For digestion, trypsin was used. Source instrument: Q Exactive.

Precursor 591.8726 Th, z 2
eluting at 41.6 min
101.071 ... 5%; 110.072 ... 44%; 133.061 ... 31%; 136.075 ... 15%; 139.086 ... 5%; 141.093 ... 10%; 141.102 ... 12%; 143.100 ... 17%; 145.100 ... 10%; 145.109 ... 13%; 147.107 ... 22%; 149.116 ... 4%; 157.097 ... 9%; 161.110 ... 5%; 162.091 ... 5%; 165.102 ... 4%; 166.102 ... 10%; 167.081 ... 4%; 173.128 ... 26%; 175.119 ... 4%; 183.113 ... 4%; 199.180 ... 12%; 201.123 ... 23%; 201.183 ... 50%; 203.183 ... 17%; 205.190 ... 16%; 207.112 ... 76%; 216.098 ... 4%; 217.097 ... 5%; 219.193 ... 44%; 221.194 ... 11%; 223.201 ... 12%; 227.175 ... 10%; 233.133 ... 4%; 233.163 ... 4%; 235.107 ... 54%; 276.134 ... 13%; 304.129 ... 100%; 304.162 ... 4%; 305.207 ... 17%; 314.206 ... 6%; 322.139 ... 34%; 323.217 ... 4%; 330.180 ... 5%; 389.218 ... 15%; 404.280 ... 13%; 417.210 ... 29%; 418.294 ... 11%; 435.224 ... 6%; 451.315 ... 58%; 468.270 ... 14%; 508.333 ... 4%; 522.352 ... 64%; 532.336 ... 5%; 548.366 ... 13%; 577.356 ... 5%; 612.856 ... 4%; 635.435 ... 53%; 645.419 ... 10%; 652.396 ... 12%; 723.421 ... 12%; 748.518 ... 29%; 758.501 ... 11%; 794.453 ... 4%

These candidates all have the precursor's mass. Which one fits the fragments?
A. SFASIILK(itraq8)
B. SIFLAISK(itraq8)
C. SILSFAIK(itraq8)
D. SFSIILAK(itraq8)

Answer: D
Count of matched b and y ions: 3 for A, 3 for B, 5 for C and 7 for D.

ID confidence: confident, 99%
Peak annotations:
* 451.315 = y1
* 522.352 = y2
* 635.435 = y3
* 748.518 = y4
* 235.107 = b2
* 322.139 = b3
* 435.224 = b4
* 217.097 = b2-H2O
* 304.129 = b3-H2O
* 417.210 = b4-H2O
* 207.112 = a2
* 173.128 = int SI-CO
* 183.113 = int SI-H2O
* 199.180 = int II-CO
* 201.123 = int SI
* 227.175 = int II
* 314.206 = int SII